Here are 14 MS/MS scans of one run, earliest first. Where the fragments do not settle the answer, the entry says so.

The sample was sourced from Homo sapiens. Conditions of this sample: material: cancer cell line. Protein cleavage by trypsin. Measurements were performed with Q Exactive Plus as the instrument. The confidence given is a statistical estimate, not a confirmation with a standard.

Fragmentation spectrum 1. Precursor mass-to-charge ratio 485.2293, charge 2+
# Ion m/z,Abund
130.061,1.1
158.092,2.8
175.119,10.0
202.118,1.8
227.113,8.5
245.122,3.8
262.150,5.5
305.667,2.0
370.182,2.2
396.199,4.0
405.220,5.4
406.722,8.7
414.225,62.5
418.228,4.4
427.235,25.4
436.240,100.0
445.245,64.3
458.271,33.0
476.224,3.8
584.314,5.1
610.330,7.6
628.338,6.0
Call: SRTS(ph)PVSR
Confidence: 0.85
Other candidates: SRT(ph)SPVSR 0.10
The fragments leave the site open.
Modified residues: phosphorylation on S4 | Calculated monoisotopic mass: 968.4441 Da | Cleavages seen: 3 of 7 | Species: Homo sapiens | Observed mass: 968.444 Da
Fragment ions for the first candidate:
436.240,precursor-H3PO4 2+
458.271,y4
175.119,y1
227.113,b2-NH3
610.330,b6-H3PO4
628.338,y6-H3PO4
262.150,y2
245.122,y2-NH3
476.224,precursor-H2O 2+
158.092,y1-NH3
305.667,b6-H3PO4 2+

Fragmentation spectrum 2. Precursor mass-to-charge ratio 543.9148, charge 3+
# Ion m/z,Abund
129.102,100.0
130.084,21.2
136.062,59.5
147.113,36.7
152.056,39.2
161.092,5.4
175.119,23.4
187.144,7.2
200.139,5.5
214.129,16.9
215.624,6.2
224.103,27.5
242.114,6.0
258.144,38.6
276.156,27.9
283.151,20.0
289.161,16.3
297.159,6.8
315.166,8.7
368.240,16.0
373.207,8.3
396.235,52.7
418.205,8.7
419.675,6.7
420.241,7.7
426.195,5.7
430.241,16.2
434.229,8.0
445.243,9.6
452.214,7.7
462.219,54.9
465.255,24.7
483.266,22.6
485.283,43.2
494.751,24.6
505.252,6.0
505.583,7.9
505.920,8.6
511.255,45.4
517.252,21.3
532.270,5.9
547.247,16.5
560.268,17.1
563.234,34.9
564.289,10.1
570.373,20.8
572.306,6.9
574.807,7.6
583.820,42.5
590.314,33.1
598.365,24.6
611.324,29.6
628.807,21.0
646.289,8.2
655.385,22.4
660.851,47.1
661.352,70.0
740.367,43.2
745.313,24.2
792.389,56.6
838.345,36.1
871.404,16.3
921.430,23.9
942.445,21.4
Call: RGS(ph)LSQEMAKGEEK
Confidence: 0.98
Modified residues: phosphorylation on S3 | Calculated monoisotopic mass: 1628.7229 Da | Cleavages seen: 8 of 13 | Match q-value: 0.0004 | Species: Homo sapiens | Observed mass: 1628.723 Da
Fragment ions:
129.102,y1-H2O
661.352,y6
792.389,y7
462.219,y4
396.235,b4-H3PO4
511.255,precursor-H3PO4 3+
740.367,b7-H3PO4
258.144,y2-H2O
147.113,y1
838.345,b7
563.234,b5-H2O
590.314,y5
611.324,b6-H3PO4
276.156,y2
921.430,y8
483.266,b5-H3PO4
942.445,b9-H3PO4
130.084,y1-NH3
628.807,b12-H3PO4 2+
283.151,b3-H3PO4
214.129,b2
871.404,b8-H3PO4
564.289,b11-H3PO4 2+
315.166,internal-KGE
452.214,y8-H2O 2+
572.306,y5-H2O
419.675,b7 2+
200.139,internal-AK

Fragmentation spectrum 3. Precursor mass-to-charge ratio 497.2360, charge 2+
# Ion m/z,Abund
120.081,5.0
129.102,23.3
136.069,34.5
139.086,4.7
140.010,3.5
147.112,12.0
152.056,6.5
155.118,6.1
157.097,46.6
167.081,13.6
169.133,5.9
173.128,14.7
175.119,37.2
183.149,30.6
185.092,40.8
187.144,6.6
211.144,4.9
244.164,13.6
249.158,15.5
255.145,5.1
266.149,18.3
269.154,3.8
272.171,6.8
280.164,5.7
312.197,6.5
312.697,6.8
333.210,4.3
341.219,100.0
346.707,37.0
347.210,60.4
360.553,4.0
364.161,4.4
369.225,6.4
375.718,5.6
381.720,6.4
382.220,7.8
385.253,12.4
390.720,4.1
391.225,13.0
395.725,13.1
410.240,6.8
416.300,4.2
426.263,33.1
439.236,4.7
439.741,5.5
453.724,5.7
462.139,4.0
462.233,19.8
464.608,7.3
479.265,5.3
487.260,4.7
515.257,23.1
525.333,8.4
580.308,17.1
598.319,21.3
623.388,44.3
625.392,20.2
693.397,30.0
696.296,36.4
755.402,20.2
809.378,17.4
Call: SPITSS(ph)PPK
Confidence: 0.85
Other candidates: SPIT(ph)SSPPK 0.05; SPITS(ph)SPPK 0.05
The fragments leave the site open.
Modified residues: phosphorylation on S6 | Calculated monoisotopic mass: 992.4580 Da | Cleavages seen: 6 of 8 | Species: Homo sapiens | Observed mass: 992.457 Da
Fragment ions for the first candidate:
341.219,y3
157.097,a2
185.092,b2
696.296,y6
129.102,y1-H2O
598.319,y6-H3PO4
809.378,y7
167.081,b2-H2O
244.164,y2
147.112,y1
410.240,y4-H3PO4
280.164,b3-H2O
453.724,y8 2+

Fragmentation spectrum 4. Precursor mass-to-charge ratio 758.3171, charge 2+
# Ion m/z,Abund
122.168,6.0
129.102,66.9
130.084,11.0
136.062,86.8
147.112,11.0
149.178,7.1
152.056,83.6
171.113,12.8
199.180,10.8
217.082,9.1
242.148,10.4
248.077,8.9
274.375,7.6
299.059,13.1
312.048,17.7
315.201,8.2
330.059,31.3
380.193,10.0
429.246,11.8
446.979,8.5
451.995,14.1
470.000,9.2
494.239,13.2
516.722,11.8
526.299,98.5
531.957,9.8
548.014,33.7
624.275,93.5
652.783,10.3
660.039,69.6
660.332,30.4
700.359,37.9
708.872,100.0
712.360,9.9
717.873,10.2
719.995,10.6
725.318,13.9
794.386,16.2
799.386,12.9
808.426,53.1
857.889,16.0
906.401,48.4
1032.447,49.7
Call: LGASNS(ph)PGQPNS(ph)VK
Confidence: 0.60
Other candidates: LGAS(ph)NSPGQPNS(ph)VK 0.35
The fragments leave the site open.
Species: Homo sapiens | Observed mass: 1514.620 Da
Fragment ions for the first candidate:
526.299,y5-H3PO4
624.275,y5
129.102,y1-H2O
808.426,y8-H3PO4
906.401,y8
794.386,b9-H3PO4
171.113,b2
429.246,y4-H3PO4
147.112,y1
130.084,y1-NH3
242.148,b3
652.783,y13-H3PO4 2+
380.193,internal-PGQP
315.201,y3-H3PO4

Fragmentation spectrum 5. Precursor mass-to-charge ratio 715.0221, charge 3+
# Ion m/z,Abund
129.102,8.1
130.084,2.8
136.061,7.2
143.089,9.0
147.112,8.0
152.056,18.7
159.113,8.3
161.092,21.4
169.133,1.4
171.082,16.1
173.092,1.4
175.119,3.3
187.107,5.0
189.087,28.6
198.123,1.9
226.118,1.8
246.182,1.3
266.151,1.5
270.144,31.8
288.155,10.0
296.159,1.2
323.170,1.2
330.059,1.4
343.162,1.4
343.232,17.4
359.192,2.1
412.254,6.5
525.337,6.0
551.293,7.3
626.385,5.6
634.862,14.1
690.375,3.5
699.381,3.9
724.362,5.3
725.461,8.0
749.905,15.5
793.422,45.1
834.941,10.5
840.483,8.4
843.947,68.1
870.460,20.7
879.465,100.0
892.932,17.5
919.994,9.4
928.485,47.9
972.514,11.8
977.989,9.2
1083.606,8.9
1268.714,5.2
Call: TSVATSTEGKDKDVTLS(ph)PVK
Confidence: 0.98
Modified residues: phosphorylation on S17 | Calculated monoisotopic mass: 2142.0457 Da | Cleavages seen: 7 of 19 | Species: Homo sapiens | Observed mass: 2142.044 Da
Fragment ions:
879.465,y17-H3PO4 2+
843.947,y16-H3PO4 2+
793.422,y15-H3PO4 2+
270.144,b3-H2O
189.087,b2
161.092,a2
892.932,y16 2+
343.232,y3
749.905,y14-H3PO4 2+
634.862,y12-H3PO4 2+
972.514,y19-H3PO4 2+
288.155,b3
977.989,y18 2+
1083.606,y10-H3PO4
840.483,y8-H3PO4
159.113,internal-SV-CO
129.102,y1-H2O
147.112,y1
725.461,y7-H3PO4
412.254,y4-H3PO4
525.337,y5-H3PO4
626.385,y6-H3PO4
724.362,y6
1268.714,y12-H3PO4
187.107,internal-SV
699.381,y13-H3PO4 2+
130.084,y1-NH3
359.192,b4
173.092,internal-AT
246.182,y2

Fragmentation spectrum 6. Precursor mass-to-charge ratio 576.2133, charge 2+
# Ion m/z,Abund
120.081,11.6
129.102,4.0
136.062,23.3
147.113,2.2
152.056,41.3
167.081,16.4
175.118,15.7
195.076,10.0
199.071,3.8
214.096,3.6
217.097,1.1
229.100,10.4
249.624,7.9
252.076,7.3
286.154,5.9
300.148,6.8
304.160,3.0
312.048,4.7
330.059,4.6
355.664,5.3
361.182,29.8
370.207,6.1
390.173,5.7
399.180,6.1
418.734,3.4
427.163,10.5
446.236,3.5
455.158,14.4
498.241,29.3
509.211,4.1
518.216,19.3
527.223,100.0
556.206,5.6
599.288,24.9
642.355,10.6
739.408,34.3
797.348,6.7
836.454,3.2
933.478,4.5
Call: KSY(ph)DC(cam)GGER
Confidence: 0.50
Other candidates: KS(ph)YDC(cam)GGER 0.40
The fragments leave the site open.
Species: Homo sapiens | Observed mass: 1150.412 Da
Fragment ions for the first candidate:
527.223,precursor-H3PO4 2+
361.182,y3
175.118,y1
286.154,y2-H2O
304.160,y2

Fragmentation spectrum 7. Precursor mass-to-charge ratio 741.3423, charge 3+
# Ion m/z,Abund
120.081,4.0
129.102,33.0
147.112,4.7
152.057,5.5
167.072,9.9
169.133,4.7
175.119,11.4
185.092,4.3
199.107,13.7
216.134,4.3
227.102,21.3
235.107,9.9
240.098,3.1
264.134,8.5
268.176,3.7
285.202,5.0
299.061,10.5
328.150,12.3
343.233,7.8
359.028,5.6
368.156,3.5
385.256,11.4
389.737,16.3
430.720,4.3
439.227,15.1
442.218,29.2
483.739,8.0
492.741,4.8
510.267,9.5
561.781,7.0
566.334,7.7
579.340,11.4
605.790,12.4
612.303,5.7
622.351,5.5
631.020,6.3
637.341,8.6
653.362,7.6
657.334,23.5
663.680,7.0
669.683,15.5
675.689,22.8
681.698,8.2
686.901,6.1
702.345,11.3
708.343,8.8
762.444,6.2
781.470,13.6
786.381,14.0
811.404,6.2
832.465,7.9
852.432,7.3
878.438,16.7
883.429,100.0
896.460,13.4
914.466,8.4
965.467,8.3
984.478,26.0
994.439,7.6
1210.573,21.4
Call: KRPTSTSSS(ph)PETPEFSTFR
Confidence: 0.35
Other candidates: KRPTS(ph)TSSSPETPEFSTFR 0.15; KRPTSTS(ph)SSPETPEFSTFR 0.15; KRPT(ph)STSSSPETPEFSTFR 0.10
The fragments leave the site open.
Observed mass: 2221.005 Da
Fragment ions for the first candidate:
883.429,y7
442.218,y7 2+
984.478,y8
657.334,y5
1210.573,y10
227.102,internal-PE
786.381,y6
199.107,internal-PT
605.790,y10 2+
328.150,internal-PET
175.119,y1
235.107,internal-FS
510.267,y4
914.466,b9-H3PO4
483.739,y8-H2O 2+
994.439,b9-H2O
285.202,b2
492.741,y8 2+
120.081,imm. F
268.176,b2-NH3

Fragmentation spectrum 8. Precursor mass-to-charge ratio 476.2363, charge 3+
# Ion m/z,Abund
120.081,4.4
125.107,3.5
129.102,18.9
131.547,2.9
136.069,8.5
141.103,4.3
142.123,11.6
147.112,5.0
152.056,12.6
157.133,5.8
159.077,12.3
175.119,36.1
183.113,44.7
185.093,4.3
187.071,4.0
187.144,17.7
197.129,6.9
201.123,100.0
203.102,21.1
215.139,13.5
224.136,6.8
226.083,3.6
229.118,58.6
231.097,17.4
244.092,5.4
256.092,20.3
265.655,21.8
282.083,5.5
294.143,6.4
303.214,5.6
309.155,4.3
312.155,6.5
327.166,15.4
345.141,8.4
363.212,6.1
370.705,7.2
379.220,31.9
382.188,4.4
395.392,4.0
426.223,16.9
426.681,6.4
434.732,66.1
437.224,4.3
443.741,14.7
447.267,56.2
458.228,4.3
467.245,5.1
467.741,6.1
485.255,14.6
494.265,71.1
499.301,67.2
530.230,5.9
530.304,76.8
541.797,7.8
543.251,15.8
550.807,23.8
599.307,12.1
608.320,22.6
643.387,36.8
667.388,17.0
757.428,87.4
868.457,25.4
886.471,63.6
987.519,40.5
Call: LDLTENLT(ph)GSKR
Confidence: 0.99
Modified residues: phosphorylation on T8 | Calculated monoisotopic mass: 1425.6865 Da | Cleavages seen: 5 of 11 | Species: Homo sapiens | Observed mass: 1425.687 Da
Fragment ions:
201.123,a2
757.428,y7-H3PO4
530.304,y5-H3PO4
494.265,y9-H3PO4 2+
886.471,y8-H3PO4
229.118,b2
447.267,y4
987.519,y9-H3PO4
643.387,y6-H3PO4
175.119,y1
379.220,y7-H3PO4 2+
550.807,y10-H3PO4 2+
608.320,y11-H3PO4 2+
265.655,y5-H3PO4 2+
203.102,internal-TE-CO
187.144,internal-LT-CO
231.097,internal-TE
543.251,y9 2+
443.741,y8-H3PO4 2+
215.139,internal-LT
345.141,internal-TEN
197.129,internal-LT-H2O
224.136,y4 2+
303.214,y2
244.092,internal-EN
226.083,internal-EN-H2O

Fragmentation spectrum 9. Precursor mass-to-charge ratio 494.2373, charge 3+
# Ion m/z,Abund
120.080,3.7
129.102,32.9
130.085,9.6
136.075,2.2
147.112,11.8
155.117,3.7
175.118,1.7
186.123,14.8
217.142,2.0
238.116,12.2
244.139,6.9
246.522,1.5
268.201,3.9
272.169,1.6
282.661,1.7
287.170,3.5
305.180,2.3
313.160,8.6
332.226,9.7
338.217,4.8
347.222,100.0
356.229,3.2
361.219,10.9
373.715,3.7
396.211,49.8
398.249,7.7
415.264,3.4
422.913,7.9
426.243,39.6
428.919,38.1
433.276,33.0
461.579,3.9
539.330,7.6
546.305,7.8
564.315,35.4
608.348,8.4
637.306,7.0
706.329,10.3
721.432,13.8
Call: RSS(ph)LLS(ph)LMTGKK
Confidence: 0.90
Other candidates: RS(ph)SLLS(ph)LMTGKK 0.10
The fragments leave the site open.
Modified residues: phosphorylation on S3 and phosphorylation on S6 | Calculated monoisotopic mass: 1479.6922 Da | Cleavages seen: 6 of 11 | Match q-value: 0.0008 | Species: Homo sapiens | Observed mass: 1479.690 Da
Fragment ions for the first candidate:
426.243,b4-H3PO4
564.315,y5
433.276,y4
129.102,y1-H2O
147.112,y1
706.329,b6-H3PO4
332.226,y3
130.085,y1-NH3
313.160,b3-H3PO4
546.305,y5-H2O
539.330,b5-H3PO4
637.306,b5
244.139,b2
461.579,precursor-H3PO4 3+
373.715,y7-H3PO4 2+
287.170,internal-TGK
415.264,y4-H2O
217.142,y4 2+
282.661,y5 2+

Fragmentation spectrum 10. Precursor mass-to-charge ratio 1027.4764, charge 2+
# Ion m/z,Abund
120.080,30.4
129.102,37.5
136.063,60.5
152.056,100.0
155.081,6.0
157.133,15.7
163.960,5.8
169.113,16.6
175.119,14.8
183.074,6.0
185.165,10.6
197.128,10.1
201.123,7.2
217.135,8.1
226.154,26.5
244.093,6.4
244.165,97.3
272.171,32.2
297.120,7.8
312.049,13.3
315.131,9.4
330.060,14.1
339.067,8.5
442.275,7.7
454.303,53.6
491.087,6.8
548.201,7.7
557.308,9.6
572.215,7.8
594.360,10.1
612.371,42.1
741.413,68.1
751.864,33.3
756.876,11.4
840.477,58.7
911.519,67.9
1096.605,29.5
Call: AIGGEFS(ph)DTNAAVEGTPLPK
Confidence: 0.75
Other candidates: AIGGEFSDT(ph)NAAVEGTPLPK 0.15
The fragments leave the site open.
Species: Homo sapiens | Observed mass: 2052.938 Da
Fragment ions for the first candidate:
244.165,y2
741.413,y7
911.519,y9
840.477,y8
454.303,y4
612.371,y6
129.102,y1-H2O
120.080,imm. F
1096.605,y11
226.154,y2-H2O
157.133,a2
594.360,y6-H2O
244.093,internal-GGE

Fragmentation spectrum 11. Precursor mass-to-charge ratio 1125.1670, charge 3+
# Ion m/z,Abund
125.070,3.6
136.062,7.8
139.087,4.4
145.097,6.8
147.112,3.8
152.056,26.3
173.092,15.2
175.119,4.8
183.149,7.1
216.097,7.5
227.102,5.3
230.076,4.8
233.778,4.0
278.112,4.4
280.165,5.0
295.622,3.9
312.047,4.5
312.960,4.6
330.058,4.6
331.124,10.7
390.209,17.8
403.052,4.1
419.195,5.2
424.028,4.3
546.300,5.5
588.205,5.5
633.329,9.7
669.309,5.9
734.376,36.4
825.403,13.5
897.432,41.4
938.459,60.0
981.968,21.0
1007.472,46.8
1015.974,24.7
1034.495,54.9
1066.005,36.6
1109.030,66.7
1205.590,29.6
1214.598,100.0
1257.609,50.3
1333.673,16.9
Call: TATNDEESPLSVS(ph)SPEGTGTWLHYTSGVGTGR
Confidence: 0.45
Other candidates: TATNDEESPLS(ph)VSSPEGTGTWLHYTSGVGTGR 0.25; TATNDEESPLSVSS(ph)PEGTGTWLHYTSGVGTGR 0.10; TATNDEES(ph)PLSVSSPEGTGTWLHYTSGVGTGR 0.05
The fragments leave the site open.
Species: Homo sapiens | Observed mass: 3372.479 Da
Fragment ions for the first candidate:
1214.598,y24-H3PO4 2+
938.459,y18 2+
1034.495,y10
897.432,y9
1066.005,y21-H3PO4 2+
734.376,y8
981.968,y19 2+
390.209,y4
1333.673,y12
173.092,b2
825.403,y16 2+
331.124,internal-TND
633.329,y7
216.097,internal-TN
145.097,a2
546.300,y6
227.102,internal-PE
230.076,internal-ND
175.119,y1

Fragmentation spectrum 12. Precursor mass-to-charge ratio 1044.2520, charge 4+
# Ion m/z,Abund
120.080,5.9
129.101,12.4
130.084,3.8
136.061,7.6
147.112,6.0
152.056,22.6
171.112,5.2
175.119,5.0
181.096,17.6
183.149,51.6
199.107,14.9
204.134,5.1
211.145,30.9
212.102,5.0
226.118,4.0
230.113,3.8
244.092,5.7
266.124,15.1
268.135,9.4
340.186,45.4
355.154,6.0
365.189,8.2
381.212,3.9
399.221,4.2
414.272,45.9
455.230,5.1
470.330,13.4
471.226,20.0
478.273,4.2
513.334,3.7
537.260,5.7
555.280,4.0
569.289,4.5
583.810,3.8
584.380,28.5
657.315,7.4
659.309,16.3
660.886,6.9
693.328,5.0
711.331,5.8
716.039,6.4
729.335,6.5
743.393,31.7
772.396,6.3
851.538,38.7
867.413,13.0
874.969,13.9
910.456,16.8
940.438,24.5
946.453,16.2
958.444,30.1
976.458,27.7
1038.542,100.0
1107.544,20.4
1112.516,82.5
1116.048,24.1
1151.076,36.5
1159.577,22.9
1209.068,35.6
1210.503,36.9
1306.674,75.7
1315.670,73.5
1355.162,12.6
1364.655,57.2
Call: SSSPTSSLTQPIEMPTLSSS(ph)PTEERPTVGPGQQDNPLLK
Confidence: 0.65
Other candidates: SSSPTSSLTQPIEMPTLS(ph)SSPTEERPTVGPGQQDNPLLK 0.15; SSSPTSSLTQPIEMPTLSS(ph)SPTEERPTVGPGQQDNPLLK 0.10
The fragments leave the site open.
Species: Homo sapiens | Observed mass: 4172.979 Da
Fragment ions for the first candidate:
1038.542,y19 2+
1315.670,y25-H3PO4 2+
1364.655,y25 2+
340.186,internal-PIE
1209.068,y22 2+
958.444,b10-H2O
584.380,y5
976.458,b10
471.226,internal-PIEM
874.969,y16 2+
470.330,y4
129.101,y1-H2O
729.335,b8-H2O
147.112,y1
244.092,b3-H2O
212.102,internal-GPG
478.273,y8 2+
399.221,internal-PTLS
583.810,y11 2+
130.084,y1-NH3

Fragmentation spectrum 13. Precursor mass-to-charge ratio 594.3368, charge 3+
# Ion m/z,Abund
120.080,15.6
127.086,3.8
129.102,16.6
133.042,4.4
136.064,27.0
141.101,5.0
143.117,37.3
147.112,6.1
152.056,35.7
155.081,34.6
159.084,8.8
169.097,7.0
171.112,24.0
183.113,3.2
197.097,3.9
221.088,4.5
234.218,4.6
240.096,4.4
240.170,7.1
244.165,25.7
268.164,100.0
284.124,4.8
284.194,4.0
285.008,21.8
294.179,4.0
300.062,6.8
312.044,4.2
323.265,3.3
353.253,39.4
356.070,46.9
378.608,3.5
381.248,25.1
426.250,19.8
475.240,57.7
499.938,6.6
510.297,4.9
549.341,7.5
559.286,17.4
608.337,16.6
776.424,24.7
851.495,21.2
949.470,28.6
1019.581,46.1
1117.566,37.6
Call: GLLPGLLPAPADKLT(ph)PK
Confidence: 0.90
Modified residues: phosphorylation on T15 | Calculated monoisotopic mass: 1779.9900 Da | Cleavages seen: 7 of 16 | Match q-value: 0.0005 | Species: Homo sapiens | Observed mass: 1779.989 Da
Fragment ions:
268.164,internal-LPG
475.240,y8 2+
1019.581,y10-H3PO4
353.253,a4
1117.566,y10
143.117,a2
155.081,internal-PG
949.470,y8
244.165,y2
381.248,b4
171.112,b2
851.495,y8-H3PO4
426.250,y8-H3PO4 2+
559.286,y10 2+
129.102,y1-H2O
549.341,internal-PGLLPA
169.097,internal-PA
499.938,y14 3+
147.112,y1
141.101,internal-PA-CO
510.297,y10-H3PO4 2+
284.124,internal-PAD
284.194,b3
127.086,internal-PG-CO

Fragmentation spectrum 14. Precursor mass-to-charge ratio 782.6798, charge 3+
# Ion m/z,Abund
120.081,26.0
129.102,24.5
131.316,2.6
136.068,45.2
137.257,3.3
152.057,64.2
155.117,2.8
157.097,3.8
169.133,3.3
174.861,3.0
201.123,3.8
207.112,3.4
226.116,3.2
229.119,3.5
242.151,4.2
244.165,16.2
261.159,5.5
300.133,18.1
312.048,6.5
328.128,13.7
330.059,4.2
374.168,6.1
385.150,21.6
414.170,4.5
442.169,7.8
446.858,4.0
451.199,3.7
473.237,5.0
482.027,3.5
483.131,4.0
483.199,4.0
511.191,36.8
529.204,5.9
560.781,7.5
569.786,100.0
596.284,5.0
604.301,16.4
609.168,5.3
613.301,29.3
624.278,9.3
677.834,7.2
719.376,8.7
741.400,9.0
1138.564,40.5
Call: (pyro)-QS(ph)FGGSLFAYSPGGAHGMLSSPK
Confidence: 0.90
Modified residues: cyclisation to pyroglutamate on the N-terminus and phosphorylation on S2 | Calculated monoisotopic mass: 2345.0188 Da | Cleavages seen: 5 of 22 | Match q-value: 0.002 | Species: Homo sapiens | Observed mass: 2345.018 Da
Fragment ions:
569.786,y12 2+
1138.564,y12
613.301,y13 2+
120.081,imm. F
129.102,y1-H2O
385.150,b4-H3PO4
604.301,y13-H2O 2+
244.165,y2
328.128,b3-H3PO4
719.376,y7
442.169,b5-H3PO4
560.781,y12-H2O 2+
529.204,b6-H3PO4
261.159,internal-LF
609.168,b6-H2O
483.131,b4
157.097,y3-H2O 2+
201.123,internal-SL